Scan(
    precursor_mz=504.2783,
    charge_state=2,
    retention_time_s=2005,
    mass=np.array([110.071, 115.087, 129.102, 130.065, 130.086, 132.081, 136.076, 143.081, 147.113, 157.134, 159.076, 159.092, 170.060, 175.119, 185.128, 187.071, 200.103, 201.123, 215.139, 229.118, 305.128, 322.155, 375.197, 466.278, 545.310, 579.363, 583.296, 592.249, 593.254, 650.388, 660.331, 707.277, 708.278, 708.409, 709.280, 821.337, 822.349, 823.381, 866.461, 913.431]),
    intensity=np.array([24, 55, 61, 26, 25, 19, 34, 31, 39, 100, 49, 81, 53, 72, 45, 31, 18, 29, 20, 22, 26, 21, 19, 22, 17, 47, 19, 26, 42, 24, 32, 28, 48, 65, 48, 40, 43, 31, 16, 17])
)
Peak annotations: immonium Y 136.076; a2 159.076; y1 175.119; b2 187.071; y3 466.278; y4 579.363; y5 708.409
Sequence: DALEIYKR, long shot, 20%; alternatively EVQYLLNK with an M+1 precursor, long shot, 20%; alternatively EDLLYNLK, long shot, 15%; alternatively EVQ(+0.98)YLLNK, long shot, 10%; alternatively anything else, long shot, 35%

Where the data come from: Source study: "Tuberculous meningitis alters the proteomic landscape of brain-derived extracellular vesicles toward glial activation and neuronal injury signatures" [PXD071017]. Source organism: Oryctolagus cuniculus. Conditions of this sample: material: brain-derived extracellular vesicles. Peptides were produced with trypsin as the protease. Acquired on Orbitrap Exploris 240.